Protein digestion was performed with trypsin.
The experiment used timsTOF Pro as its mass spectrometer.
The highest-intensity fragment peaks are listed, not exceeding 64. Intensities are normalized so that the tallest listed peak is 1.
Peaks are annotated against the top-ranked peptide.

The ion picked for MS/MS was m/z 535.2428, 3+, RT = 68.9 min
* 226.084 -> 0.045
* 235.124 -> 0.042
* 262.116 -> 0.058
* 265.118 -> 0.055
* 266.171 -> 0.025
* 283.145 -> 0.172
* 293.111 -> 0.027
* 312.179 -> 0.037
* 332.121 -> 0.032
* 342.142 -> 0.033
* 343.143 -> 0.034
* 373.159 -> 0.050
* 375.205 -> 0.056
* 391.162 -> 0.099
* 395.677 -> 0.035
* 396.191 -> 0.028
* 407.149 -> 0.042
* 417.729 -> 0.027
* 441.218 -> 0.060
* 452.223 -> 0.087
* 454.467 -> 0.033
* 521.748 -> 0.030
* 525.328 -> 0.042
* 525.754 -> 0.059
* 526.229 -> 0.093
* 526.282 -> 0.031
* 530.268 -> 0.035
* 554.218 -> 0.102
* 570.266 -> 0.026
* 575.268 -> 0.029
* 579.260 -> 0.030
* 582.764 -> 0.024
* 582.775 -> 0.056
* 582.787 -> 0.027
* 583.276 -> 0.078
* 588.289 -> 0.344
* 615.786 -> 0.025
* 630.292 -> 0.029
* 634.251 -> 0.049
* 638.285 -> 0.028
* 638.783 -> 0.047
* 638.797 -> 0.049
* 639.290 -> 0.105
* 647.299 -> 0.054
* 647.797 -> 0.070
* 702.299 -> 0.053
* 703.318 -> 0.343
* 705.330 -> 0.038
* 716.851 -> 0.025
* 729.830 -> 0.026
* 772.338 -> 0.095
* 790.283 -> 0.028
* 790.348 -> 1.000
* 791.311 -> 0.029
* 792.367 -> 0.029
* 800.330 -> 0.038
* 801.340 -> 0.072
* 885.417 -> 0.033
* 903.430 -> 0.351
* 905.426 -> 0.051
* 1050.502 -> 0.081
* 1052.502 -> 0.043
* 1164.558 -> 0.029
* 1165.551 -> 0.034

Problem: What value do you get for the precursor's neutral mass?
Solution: In daltons, 1602.707, from (m/z − 1.00728) × 3.

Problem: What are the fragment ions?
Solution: 312.179: y2 +HR, 441.218: y3 +E, 588.289: y4 +F, 703.318: y5 +D, 790.348: y6 +S, 395.677: y6++, 903.430: y7 +L, 452.223: y7++, 1050.502: y8 +F, 525.754: y8++, 1164.558: y9 +N, 582.775: y9++, 647.299: y10++ +E, 554.218: b4, 772.338: y6-H2O, 885.417: y7-H2O, 638.285: y10-H2O++, 638.783: y10-NH3++, 283.145: a2, 526.229: a4, 265.118: internal YE-CO, 293.111: internal YE, 375.205: internal NFL, 391.162: internal ENF, 583.276: y9++ M+1, 647.797: y10++ M+1

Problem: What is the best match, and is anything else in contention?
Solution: FYENFLSDFEHR
How sure: 99%
Not ruled out: none found

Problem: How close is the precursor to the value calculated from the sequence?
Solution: The computed m/z is 535.2440; the error is therefore -2.3 ppm.

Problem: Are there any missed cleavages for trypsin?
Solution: Zero missed sites.

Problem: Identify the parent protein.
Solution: 26S proteasome non-ATPase regulatory subunit 13 (EDS130_LOCUS14341, A0A814FY26, Adineta ricciae), residues 60 to 71; number of other genes with the same peptide: 21.